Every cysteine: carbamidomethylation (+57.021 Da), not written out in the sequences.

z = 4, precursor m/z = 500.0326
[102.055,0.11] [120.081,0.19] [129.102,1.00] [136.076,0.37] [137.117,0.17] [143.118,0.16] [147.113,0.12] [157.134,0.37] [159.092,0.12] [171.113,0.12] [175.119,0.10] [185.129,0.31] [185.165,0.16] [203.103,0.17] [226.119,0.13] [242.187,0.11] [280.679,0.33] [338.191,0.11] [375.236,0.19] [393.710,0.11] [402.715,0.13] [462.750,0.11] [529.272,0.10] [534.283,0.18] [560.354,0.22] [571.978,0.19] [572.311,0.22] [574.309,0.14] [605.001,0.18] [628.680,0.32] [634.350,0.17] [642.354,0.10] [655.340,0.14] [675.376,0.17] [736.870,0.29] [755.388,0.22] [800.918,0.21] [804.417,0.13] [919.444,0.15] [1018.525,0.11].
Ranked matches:
#1 LAVLKYYKVDEN[Deamidated]GKISR (99%)
Mods: deamidation on N12; Molecular formula: C91H149N23O27; Theoretical neutral mass: 1996.0993 Da; Explained intensity: 63%; Bonds covered: 13 of 16; Source protein: Ubiquitin-ribosomal protein eS31 fusion protein (RPS27A, P62979); Location: 100-116; Species: Homo sapiens; Measured neutral mass: 1996.101 Da
Peak identities:
immonium E	102.055
immonium Y	136.076
int AV-CO	143.118
a2	157.134
int AV	171.113
y1	175.119
b2	185.129
int LK	242.187
y5 2+	280.679
y6 2+	338.191
y3	375.236
y7-H2O 2+	393.710
y7 2+	402.715
y13 3+	534.283
y5	560.354
y14 3+	571.978
y14 3+ isotope	572.311
y15 3+	605.001
y16 3+	628.680
y11 2+	655.340
y6	675.376
y12 2+	736.870
y13 2+	800.918
y7	804.417
y8	919.444
y9	1018.525

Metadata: Organism(s): Homo sapiens. Sample details: material: prostate tissue, FFPE radical prostatectomy; extract: whole cell protein extract, FASP digest; method: super-SILAC spike-in, SAX fractionation, Q Exactive. Proteins were cut into peptides with trypsin. Fragmentation type: HCD.